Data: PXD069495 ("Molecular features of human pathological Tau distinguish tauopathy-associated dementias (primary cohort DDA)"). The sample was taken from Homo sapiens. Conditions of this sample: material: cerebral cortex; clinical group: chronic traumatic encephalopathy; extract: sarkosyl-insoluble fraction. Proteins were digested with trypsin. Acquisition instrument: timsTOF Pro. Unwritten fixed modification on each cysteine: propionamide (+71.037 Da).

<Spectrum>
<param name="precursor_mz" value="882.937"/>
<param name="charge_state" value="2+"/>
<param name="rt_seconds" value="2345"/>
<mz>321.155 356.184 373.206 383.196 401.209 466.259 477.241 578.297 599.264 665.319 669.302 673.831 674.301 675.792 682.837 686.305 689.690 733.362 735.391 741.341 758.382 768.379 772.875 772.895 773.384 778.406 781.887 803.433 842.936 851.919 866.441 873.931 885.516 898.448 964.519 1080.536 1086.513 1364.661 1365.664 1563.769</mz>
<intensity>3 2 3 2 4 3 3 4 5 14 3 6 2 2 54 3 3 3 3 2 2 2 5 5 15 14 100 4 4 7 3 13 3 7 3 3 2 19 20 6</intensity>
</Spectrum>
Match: TTPTPSTN(deam)SVLSTSTNR (prob. 80%)
Observed mass: 1763.859 Da
Peak assignments: 373.206 -> a4; 383.196 -> b4-H2O; 401.209 -> b4; 477.241 -> y4; 578.297 -> y5; 599.264 -> int. PTPSTN(deam); 665.319 -> y6; 673.831 -> y13-H2O++; 682.837 -> y13++; 733.362 -> y14++; 772.875 -> y15-H2O++; 773.384 -> y15-NH3++; 778.406 -> y7; 781.887 -> y15++; 873.931 -> precursor-H2O++; 964.519 -> y9; 1364.661 -> y13; 1365.664 -> y13 isotope